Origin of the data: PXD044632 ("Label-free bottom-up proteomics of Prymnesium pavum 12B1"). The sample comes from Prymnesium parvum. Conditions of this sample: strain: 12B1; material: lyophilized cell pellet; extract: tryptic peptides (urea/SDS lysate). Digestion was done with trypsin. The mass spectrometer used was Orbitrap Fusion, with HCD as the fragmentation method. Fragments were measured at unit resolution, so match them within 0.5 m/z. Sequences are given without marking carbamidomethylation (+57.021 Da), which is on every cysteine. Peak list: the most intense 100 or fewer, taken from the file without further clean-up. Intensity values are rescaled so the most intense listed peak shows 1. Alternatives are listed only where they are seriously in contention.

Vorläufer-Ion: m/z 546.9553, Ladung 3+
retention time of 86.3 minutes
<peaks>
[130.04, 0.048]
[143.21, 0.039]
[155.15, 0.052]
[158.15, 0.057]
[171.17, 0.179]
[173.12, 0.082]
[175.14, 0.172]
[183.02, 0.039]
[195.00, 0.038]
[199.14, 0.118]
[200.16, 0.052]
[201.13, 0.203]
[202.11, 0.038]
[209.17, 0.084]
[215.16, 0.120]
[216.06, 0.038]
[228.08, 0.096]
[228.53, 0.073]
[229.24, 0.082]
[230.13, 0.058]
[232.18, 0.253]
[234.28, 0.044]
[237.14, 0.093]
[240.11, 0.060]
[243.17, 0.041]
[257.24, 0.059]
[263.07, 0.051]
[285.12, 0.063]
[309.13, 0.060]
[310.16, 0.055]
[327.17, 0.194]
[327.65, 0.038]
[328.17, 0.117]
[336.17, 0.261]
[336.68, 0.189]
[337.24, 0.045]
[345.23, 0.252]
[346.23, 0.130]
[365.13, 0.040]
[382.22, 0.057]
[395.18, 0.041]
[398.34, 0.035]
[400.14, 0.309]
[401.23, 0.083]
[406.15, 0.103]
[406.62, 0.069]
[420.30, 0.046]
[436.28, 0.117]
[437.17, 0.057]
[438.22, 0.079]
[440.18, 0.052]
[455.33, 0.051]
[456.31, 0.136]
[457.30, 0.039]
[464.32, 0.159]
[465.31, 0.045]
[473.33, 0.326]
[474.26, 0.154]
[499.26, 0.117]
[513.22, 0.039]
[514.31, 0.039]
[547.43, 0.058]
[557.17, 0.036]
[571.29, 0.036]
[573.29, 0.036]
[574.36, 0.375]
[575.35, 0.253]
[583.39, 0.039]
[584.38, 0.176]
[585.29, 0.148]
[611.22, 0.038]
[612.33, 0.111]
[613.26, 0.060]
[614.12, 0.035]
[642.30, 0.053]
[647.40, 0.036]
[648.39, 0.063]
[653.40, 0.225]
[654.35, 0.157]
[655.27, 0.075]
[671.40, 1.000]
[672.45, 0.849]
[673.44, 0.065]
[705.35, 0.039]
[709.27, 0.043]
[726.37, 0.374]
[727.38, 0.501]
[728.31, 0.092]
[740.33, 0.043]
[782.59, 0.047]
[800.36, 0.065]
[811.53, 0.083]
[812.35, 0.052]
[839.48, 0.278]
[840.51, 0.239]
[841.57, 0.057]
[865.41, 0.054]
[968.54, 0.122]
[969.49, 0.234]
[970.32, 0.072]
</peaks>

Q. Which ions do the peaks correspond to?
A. y1 175.14; y2 232.18; y3 345.23; y3^2+ 173.12; y4 473.33; y4^2+ 237.14; y5 574.36; y6 671.40; y6^2+ 336.17; y7 800.36; b3 228.08; b5 464.32; b7 726.37; b8 839.48; b8^2+ 420.30; b9 968.54; y1-NH3 158.15; y2-NH3 215.16; y4-H2O 455.33; y4-NH3 456.31; y6-H2O 653.40; a5 436.28; b4 or y3-H2O 327.17; b5 13C 465.31

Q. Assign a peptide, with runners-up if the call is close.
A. GGLVHFDIEPTQIGR
Reliability: secure
Not ruled out: none found

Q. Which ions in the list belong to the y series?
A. y1, y2, y3, y4, y5, y6 and y7.